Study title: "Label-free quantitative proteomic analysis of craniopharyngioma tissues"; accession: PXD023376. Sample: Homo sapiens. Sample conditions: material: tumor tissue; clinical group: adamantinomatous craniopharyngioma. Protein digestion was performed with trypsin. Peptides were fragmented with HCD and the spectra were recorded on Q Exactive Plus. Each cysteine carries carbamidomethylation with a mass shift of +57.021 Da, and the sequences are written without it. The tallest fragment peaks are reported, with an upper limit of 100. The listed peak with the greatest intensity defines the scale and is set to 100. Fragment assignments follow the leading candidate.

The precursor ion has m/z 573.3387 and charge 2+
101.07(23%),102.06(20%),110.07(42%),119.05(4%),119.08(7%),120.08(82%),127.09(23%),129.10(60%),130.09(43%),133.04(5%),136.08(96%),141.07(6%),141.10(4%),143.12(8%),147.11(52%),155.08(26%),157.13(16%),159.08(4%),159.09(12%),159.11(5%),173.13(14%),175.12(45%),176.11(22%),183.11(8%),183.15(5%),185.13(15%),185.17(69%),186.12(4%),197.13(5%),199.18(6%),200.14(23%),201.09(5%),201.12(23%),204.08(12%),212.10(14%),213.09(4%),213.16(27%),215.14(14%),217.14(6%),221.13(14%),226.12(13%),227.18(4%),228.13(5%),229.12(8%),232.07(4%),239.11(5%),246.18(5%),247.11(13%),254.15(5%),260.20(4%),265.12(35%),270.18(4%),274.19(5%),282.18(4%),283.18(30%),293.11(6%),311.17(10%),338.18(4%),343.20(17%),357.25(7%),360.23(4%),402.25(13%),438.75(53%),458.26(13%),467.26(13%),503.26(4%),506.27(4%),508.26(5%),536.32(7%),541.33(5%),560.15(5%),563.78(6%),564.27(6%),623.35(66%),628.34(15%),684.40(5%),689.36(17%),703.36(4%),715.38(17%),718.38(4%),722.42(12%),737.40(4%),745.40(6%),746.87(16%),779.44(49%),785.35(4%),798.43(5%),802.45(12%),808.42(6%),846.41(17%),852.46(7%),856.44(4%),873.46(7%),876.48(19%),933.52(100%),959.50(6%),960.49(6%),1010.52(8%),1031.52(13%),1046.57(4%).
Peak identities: 175.12 y1 +R; 274.19 y2 +V; 536.32 y4 +YV; 623.35 y5 +S; 722.42 y6 +V; 779.44 y7 +G; 438.75 y8^2 +P; 933.52 y9 +G; 467.26 y9^2; 213.16 b2 +VL; 270.18 b3 +G; 458.26 y9-H2O^2; 185.17 a2; 212.10 internal GPG; 254.15 internal PGV; 311.17 internal GPGV; 136.08 immonium Y
Top candidate: VLGPGVSYVVR
Estimated confidence: 0.99
Molecular formula: C53H88N14O14
Theoretical neutral mass: 1144.6604 Da
Explained intensity: 36%
Backbone bonds with an ion: 8 of 10
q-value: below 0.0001